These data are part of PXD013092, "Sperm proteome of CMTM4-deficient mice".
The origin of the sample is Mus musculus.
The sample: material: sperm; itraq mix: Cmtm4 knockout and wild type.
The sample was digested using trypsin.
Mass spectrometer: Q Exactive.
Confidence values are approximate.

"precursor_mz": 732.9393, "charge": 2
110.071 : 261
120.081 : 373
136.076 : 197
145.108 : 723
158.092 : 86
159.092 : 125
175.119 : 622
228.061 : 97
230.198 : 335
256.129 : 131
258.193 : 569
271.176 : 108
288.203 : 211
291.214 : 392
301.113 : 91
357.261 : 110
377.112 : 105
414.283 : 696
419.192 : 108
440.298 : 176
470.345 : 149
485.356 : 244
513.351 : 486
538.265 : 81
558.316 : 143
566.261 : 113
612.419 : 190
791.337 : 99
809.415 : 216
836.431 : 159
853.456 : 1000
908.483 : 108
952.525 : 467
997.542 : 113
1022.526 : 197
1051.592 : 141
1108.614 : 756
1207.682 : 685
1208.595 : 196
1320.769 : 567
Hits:
- (+144.10)-LVGVVPASYFIR, probability 99%
Modifications: an iTRAQ 4-plex tag on the N-terminus
Molecular formula: C68[13C]3H113N16[15N]O16
Monoisotopic mass: 1463.8622 Da
Mass error: +1.2 ppm
Matched intensity: 73%
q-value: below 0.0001
Source protein: Leucine rich repeat containing 74A (Lrrc74a, A0A1Y7VMD6)
Position in protein: 77-88
Interpreted peaks: 120.081 = F immonium, 136.076 = Y immonium, 145.108 = cleaved tag, 158.092 = y1-NH3, 175.119 = y1, 230.198 = a1, 256.129 = int PAS, 258.193 = b1, 271.176 = y2-NH3, 288.203 = y2, 357.261 = b2, 414.283 = b3, 419.192 = int PASY, 485.356 = a4, 513.351 = b4, 566.261 = int PASYF, 612.419 = b5, 836.431 = y7-NH3, 853.456 = y7, 952.525 = y8, 1051.592 = y9, 1108.614 = y10, 1207.682 = y11